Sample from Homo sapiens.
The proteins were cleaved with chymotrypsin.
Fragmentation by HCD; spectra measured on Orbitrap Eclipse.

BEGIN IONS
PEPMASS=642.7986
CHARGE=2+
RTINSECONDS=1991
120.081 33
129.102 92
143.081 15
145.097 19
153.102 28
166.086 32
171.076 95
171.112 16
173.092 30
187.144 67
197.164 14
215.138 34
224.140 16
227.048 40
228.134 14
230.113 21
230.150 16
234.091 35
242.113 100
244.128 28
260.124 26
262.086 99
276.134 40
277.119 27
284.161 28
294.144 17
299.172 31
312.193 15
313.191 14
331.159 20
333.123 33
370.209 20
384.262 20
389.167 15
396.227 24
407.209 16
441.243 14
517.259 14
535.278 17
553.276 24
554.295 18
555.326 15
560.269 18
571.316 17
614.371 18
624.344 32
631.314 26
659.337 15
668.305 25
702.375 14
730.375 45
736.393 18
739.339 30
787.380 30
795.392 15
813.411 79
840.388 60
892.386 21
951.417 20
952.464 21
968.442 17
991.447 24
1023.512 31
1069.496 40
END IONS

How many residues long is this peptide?
11 residues in total.

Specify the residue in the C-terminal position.
Phenylalanine, i.e. F.

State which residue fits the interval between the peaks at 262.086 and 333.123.
That is a gap of 71.037, so it matches alanine (A) (residue mass 71.037).

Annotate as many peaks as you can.
y1 +F (166.086), y2 +Q (294.144), y6 (736.393), y8 +TD (952.464), y9 +A (1023.512), b2 +TC[+57.0215] (262.086), b3 +A (333.123), b8 (892.386), b9 +V (991.447), y2-H2O (276.134), y2-NH3 (277.119), a2 (234.091), ATDT internal (389.167), F immonium (120.081)

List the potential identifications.
TC[+57.0215]ATDTKNVQF (99%)